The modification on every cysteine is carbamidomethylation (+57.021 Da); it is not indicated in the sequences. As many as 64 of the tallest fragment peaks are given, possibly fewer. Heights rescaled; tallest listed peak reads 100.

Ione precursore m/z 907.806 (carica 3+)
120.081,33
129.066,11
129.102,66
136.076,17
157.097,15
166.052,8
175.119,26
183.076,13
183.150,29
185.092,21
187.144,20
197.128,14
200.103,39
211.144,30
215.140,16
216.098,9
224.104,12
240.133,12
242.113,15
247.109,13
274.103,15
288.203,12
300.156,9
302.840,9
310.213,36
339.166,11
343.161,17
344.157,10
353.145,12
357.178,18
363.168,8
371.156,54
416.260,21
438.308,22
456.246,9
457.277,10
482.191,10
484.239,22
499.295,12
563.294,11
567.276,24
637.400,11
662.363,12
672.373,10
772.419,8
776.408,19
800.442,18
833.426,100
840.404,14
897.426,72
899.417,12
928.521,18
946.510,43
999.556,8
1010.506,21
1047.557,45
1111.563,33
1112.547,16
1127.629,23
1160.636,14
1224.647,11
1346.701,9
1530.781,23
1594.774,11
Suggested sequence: AQKPIVFSGAQPSGELTIGNYM[+15.9949]GALR
Confidence: secure
Modifications: oxidation on M22
Molecular formula: C120H193N33O37S
Calculated monoisotopic mass: 2720.3956 Da
Explained intensity: 67%
Bonds covered: 14 of 25
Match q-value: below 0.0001
Protein: Tryptophan--tRNA ligase (trpS, B4F0B6)
Species: Proteus mirabilis
Residues the ladder does not order: A1-Q2, K3-V6, F7-G9, P12-E15, N20-Y21, G23-A24
Identified fragments:
ion	m/z
immonium F	120.081
immonium Y	136.076
y_1	175.119
b_2-NH3	183.076
b_2	200.103
internal-SGA	216.098
internal-PSG-H2O	224.104
internal-PSG	242.113
internal-SGE	274.103
y_2	288.203
internal-GEL	300.156
internal-PIV	310.213
internal-SGAQ	344.157
internal-FSGA	363.168
internal-PSGE	371.156
y_4	416.260
internal-KPIV	438.308
b_9-NH3++	456.246
internal-PSGEL	484.239
y_5-CH4SO	499.295
y_5	563.294
b_6	637.400
y_6-CH4SO	662.363
y_7-CH4SO	776.408
y_8-CH4SO	833.426
y_7	840.404
y_8	897.426
b_9	928.521
y_9-CH4SO	946.510
b_10	999.556
y_9	1010.506
y_10-CH4SO	1047.557
y_10	1111.563
b_11	1127.629
y_11-CH4SO	1160.636
y_11	1224.647
y_13-CH4SO	1346.701
y_15-CH4SO	1530.781
y_15	1594.774

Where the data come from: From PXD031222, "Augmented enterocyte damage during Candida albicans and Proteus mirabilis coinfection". Species listed for the study: Candida albicans and Proteus mirabilis HI4320. The study asks why coinfection of enterocytes with Candida albicans and Proteus mirabilis causes more host cell damage than either microbe alone. For proteomics, P. mirabilis was grown in plain cell culture medium (KBM) or in Candida-conditioned KBM (CCM) for 5 h. Bacterial pellets (proteome) and supernatants (secretome) were analysed to compare hemolysin HpmA abundance. Sample details: strain: HI4320; medium: KBM cell culture medium; treatment: none (unconditioned medium); time: 5 h. Protein digestion was performed with trypsin. Tandem mass spectra were obtained on Q Exactive HF.